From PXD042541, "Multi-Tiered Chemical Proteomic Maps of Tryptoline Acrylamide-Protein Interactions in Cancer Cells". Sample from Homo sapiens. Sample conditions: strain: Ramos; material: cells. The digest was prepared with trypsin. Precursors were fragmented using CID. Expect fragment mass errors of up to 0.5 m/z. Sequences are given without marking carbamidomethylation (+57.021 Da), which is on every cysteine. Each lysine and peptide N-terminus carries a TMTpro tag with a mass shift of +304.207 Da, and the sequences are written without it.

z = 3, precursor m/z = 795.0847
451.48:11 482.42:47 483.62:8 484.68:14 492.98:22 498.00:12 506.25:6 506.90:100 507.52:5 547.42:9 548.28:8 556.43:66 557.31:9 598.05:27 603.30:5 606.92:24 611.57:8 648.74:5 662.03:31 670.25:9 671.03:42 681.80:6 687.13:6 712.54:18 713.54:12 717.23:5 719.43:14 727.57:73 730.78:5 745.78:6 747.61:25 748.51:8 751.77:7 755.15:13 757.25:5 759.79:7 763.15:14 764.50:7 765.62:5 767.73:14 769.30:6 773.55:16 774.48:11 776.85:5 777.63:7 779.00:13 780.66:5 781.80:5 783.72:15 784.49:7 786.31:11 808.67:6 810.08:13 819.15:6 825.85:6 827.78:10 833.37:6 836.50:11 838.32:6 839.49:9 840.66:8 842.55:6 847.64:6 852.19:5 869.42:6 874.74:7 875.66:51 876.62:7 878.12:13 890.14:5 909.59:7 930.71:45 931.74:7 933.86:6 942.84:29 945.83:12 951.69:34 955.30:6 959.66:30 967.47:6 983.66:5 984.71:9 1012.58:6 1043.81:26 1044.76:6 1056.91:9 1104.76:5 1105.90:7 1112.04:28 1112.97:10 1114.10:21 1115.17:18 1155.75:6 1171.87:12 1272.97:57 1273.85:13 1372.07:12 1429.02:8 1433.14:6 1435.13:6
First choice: QNAEQHVTQLMSTEPLPR
Estimated confidence: almost certain, 99%
Formula: C95[13C]7H168N28[15N]2O33S
Backbone bonds with an ion: 12 of 17
Protein match: Inner centromere protein (INCENP, Q9NQS7)
Species: Homo sapiens
Precursor neutral mass: 2382.232 Da
Peak labels: 506.90 is b_6++, 727.57 is b_10++, 556.43 is b_7++, 1272.97 is y_11, 875.66 is b_5, 482.42 is y_4, 930.71 is y_8, 671.03 is b_9++, 951.69 is b_14++, 662.03 is b_9-H2O++, 942.84 is b_14-H2O++, 1043.81 is y_9, 747.61 is b_4, 606.92 is b_8++, 712.54 is y_6, 1273.85 is y_11 iso1, 755.15 is y_13++, 878.12 is b_13-H2O++, 1171.87 is y_10, 1372.07 is y_12, 836.50 is b_12++, 827.78 is b_12-H2O++, 1056.91 is b_16++, 547.42 is b_2, 984.71 is a_6, 748.51 is b_4 iso1, 611.57 is y_5, 931.74 is y_8 iso1, 876.62 is b_5 iso1, 1012.58 is b_6, 1044.76 is y_9 iso1, 819.15 is y_14++